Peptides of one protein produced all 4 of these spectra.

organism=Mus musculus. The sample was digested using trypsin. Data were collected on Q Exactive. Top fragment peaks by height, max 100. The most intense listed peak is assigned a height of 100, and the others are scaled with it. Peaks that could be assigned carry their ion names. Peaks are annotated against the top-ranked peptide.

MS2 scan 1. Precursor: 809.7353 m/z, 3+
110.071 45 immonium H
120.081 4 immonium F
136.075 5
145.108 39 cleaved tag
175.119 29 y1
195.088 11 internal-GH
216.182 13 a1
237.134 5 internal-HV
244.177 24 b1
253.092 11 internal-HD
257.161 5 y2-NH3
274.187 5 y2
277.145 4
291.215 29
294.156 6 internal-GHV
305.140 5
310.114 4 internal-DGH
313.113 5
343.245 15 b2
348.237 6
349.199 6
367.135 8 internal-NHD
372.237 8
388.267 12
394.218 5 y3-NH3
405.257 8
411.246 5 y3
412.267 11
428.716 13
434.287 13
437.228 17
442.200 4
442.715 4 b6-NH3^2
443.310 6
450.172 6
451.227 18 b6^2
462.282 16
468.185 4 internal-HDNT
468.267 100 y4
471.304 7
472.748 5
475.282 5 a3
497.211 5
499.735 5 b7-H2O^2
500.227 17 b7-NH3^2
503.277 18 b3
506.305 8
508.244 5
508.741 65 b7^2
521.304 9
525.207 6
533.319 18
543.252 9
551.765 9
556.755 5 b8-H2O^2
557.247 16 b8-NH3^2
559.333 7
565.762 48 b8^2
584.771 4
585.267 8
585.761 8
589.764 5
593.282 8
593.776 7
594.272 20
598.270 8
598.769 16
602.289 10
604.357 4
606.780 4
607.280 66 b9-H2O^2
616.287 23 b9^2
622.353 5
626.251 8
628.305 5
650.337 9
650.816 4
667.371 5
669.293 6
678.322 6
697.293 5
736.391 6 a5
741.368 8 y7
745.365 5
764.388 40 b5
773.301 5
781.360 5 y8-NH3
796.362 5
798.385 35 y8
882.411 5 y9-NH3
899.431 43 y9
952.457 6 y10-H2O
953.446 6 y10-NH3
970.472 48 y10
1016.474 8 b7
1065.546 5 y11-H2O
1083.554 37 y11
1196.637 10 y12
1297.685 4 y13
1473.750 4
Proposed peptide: (itraq4)-VVC(cam)FNHDNTLLATGGTDGHVR
Assignment confidence: 99%

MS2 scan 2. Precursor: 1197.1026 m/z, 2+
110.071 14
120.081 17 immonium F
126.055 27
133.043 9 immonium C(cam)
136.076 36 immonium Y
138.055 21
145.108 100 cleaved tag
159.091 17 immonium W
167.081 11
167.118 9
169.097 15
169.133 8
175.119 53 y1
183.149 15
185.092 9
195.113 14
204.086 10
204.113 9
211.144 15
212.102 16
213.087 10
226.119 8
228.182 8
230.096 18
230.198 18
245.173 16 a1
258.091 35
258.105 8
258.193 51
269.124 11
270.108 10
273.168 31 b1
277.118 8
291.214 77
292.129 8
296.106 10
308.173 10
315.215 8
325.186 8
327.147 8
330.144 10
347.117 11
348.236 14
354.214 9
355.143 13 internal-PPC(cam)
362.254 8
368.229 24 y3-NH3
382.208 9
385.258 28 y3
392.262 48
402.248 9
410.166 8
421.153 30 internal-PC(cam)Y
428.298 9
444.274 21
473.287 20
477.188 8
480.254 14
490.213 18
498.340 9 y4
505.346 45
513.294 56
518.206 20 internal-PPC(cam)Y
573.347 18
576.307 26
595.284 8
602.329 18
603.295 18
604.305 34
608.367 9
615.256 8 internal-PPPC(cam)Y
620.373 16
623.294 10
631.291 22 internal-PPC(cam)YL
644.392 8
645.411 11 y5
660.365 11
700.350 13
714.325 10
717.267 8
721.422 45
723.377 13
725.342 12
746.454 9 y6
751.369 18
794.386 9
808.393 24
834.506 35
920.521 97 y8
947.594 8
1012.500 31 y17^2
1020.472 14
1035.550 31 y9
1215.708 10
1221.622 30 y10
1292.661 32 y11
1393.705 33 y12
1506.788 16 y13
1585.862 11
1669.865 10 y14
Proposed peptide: (itraq4)-QPPPC(cam)YLTAWDSSTFLPLR
Assignment confidence: 99%

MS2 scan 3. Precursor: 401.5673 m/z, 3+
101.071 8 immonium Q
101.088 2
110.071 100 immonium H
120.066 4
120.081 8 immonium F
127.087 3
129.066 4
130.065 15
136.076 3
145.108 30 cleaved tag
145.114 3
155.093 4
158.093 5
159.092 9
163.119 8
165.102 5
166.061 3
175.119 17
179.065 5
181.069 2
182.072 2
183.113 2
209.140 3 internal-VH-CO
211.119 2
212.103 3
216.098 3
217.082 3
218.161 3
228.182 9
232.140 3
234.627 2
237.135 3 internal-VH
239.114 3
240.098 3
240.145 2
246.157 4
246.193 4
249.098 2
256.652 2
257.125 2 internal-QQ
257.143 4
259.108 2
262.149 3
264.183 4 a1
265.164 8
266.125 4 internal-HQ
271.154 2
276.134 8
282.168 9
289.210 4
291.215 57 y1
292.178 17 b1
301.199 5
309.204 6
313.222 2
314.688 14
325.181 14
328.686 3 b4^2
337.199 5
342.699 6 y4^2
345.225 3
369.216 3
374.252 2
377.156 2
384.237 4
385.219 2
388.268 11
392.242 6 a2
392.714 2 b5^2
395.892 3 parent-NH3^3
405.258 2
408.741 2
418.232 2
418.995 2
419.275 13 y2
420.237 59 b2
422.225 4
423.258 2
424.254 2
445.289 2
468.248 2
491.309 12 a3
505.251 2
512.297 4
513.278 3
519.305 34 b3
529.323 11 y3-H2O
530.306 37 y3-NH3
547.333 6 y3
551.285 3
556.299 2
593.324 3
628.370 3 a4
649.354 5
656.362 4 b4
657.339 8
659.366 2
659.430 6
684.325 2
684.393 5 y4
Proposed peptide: (itraq4)-FQVHQQK(itraq4)
Assignment confidence: 99%

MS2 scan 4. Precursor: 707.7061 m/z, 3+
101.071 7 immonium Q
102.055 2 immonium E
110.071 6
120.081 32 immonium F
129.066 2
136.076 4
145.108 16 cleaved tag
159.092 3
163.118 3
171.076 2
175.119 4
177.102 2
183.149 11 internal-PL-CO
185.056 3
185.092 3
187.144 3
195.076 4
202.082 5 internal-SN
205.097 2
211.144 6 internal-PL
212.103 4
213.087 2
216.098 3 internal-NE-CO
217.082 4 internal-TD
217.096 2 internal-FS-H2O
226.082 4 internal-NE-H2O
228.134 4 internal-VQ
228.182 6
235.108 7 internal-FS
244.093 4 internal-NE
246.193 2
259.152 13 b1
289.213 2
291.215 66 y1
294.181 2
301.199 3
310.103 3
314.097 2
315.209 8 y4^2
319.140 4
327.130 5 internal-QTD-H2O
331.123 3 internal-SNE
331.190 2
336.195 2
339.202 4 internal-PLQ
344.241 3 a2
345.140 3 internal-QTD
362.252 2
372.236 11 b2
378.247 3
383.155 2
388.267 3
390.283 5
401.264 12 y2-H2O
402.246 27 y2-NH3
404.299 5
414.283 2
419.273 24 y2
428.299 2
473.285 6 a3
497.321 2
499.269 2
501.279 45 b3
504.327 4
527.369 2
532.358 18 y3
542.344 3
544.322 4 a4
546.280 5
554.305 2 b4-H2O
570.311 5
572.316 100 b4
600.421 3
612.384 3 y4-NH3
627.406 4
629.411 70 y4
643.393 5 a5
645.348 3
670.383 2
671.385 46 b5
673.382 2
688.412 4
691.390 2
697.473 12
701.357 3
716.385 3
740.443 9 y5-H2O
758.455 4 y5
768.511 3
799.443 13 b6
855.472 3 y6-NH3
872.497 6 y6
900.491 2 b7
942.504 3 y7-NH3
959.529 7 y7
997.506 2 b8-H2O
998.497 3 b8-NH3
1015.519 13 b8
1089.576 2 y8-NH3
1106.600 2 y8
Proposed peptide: (itraq4)-NLEAVQTDFSNEPLQK(itraq4)
Assignment confidence: 99%

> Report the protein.
Guanine nucleotide-exchange factor SEC12 (Preb, Q9WUQ2).

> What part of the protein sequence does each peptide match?
FQVHQQK (95-101), NLEAVQTDFSNEPLQK (143-158), VVCFNHDNTLLATGGTDGHVR (159-179), QPPPCYLTAWDSSTFLPLR (276-294).

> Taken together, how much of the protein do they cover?
That is 63 of 417 residues, so 15%.